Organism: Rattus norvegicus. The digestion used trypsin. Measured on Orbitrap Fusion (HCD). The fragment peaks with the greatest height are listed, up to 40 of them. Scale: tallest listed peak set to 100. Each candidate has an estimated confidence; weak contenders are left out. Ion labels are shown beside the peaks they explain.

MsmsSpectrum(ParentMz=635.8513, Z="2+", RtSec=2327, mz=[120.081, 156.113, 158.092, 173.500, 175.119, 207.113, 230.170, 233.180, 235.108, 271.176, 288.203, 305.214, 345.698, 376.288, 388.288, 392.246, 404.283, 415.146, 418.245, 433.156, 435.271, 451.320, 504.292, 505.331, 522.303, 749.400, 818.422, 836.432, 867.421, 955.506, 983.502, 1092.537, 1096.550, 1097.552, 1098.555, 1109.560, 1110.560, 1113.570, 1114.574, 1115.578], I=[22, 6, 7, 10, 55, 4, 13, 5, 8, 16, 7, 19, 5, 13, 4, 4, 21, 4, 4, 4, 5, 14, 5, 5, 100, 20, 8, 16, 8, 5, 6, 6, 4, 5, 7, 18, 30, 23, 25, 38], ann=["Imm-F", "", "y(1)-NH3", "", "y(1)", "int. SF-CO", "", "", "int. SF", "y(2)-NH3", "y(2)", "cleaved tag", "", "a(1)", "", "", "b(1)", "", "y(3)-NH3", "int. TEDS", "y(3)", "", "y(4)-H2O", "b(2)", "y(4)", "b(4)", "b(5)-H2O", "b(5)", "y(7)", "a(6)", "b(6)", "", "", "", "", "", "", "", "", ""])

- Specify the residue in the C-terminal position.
  That is arginine (R).

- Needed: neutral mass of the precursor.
  Computed: 1269.688 Da. Method: (m/z − 1.00728) × 2.

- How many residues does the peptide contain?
  Residue count: 8.

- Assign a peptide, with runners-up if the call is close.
  [TMTpro]-VTEDSFIR
Assignment confidence: high, 99%

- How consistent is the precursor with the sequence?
  Taking 635.8518 as the calculated m/z, the error equals -0.7 ppm.